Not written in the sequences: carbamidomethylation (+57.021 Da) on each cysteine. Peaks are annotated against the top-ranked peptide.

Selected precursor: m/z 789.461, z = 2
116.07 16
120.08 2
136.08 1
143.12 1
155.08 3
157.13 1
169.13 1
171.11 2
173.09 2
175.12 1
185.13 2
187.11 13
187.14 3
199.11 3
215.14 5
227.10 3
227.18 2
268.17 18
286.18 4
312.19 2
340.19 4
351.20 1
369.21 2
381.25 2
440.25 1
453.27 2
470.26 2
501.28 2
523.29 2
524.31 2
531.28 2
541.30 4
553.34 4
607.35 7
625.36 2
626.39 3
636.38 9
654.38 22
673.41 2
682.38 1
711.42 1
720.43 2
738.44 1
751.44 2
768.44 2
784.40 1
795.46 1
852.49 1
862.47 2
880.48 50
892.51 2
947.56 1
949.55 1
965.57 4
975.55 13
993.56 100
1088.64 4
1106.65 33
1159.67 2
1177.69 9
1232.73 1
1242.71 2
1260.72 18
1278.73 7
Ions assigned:
y1+	116.07
y2+	187.11
b2+	199.11
b3+	312.19
b4+	369.21
b5+	470.26
b6+	541.30
b7+	654.38
b8+	751.44
b9+	880.48
b10+	993.56
b11+	1106.65
b12+	1177.69
b13+	1278.73
b4-H2O+	351.20
b6-H2O+	523.29
b7-H2O+	636.38
b9-H2O+	862.47
b10-H2O+	975.55
b11-H2O+	1088.64
b12-H2O+	1159.67
b13-H2O+	1260.72
a2+	171.11
a7+	626.39
a9+	852.49
a10+	965.57
int TA-H2O	155.08
int AL-CO	157.13
int TA	173.09
int AL	185.13
int TL-CO	187.14
int TL	215.14
int PE	227.10
int LL	227.18
int PIG	268.17
int TAL	286.18
int LPE	340.19
int PIGTA	440.25
int LPEL	453.27
int PELLA	524.31
int PIGTAL	553.34
int PELLAT	625.36
Call: TPIGTALPELLATLAP
How sure: 99%
Modifications: none
Calculated monoisotopic mass: 1576.9076 Da
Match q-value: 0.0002
Protein: protein acetyllysine N-acetyltransferase (cobB2, A0ABY3YWA5)
Location: 240-255
Taxon: Streptomyces rimosus
Measured neutral mass: 1576.907 Da
Order not shown by the fragments: T1-P2

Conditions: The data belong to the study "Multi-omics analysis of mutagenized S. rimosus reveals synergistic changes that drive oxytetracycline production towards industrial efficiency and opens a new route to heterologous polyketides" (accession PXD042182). Organism: Streptomyces rimosus subsp. rimosus. Sample details: material: cells. Proteins were digested with trypsin. Which instrument? Q Exactive HF. The peak lists were processed by MaxQuant, which moves fragments of known charge to their 1+ m/z.